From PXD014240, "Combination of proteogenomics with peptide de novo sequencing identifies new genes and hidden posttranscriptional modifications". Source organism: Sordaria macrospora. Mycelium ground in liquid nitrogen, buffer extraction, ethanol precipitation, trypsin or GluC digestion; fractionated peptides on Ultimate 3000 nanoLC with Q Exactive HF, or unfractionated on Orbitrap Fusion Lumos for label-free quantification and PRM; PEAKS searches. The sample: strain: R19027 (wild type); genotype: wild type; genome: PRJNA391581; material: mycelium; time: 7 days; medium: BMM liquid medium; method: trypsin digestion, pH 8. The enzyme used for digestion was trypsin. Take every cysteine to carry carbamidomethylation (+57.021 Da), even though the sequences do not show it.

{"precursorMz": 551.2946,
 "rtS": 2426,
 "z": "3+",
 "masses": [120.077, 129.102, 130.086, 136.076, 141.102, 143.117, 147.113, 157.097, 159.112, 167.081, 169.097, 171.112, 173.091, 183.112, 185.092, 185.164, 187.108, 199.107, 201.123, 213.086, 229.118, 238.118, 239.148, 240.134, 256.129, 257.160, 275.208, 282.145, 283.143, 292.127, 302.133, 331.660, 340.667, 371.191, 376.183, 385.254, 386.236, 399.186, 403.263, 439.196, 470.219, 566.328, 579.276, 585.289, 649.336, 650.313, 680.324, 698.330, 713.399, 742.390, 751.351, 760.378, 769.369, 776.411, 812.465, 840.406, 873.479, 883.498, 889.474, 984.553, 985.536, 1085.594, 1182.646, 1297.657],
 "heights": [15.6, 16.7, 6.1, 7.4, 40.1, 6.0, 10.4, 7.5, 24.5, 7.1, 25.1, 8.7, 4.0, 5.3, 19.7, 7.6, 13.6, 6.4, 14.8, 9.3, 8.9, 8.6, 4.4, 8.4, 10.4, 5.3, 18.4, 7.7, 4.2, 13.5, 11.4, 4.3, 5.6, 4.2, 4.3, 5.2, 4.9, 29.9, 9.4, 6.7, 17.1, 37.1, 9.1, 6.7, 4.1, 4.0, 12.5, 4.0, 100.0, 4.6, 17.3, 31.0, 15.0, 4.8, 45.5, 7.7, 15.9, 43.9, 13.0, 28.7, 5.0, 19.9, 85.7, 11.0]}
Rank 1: APSVDPTTAVFYQKK
Assignment confidence: 0.99
Modified residues: none; Calculated mass: 1650.8617 Da; Share of listed intensity explained: 80%; Species: Sordaria macrospora
Fragment annotation: 129.10: y1-H2O, 130.09: y1-NH3, 136.08: imm(Y), 141.10: a2, 143.12: internal AV-CO, 147.11: y1, 157.10: internal PS-CO, 159.11: internal SV-CO, 167.08: internal PS-H2O, 169.10: b2, 171.11: internal AV, 173.09: internal TA, 185.09: internal PS, 187.11: internal SV, 199.11: internal PT, 213.09: internal DP, 238.12: b3-H2O, 256.13: b3, 257.16: internal QK, 275.21: y2, 292.13: internal YQ, 302.13: internal SVD, 371.19: internal PTTA, 385.25: y3-H2O, 386.24: y3-NH3, 399.19: internal PSVD, 403.26: y3, 439.20: internal FYQ, 470.22: b5, 566.33: y4, 649.34: y11^2+, 650.31: b7-H2O, 713.40: y5, 742.39: y13^2+, 751.35: b8-H2O, 769.37: b8, 812.47: y6, 840.41: b9, 883.50: y7, 984.55: y8, 1085.59: y9, 1182.65: y10, 1297.66: y11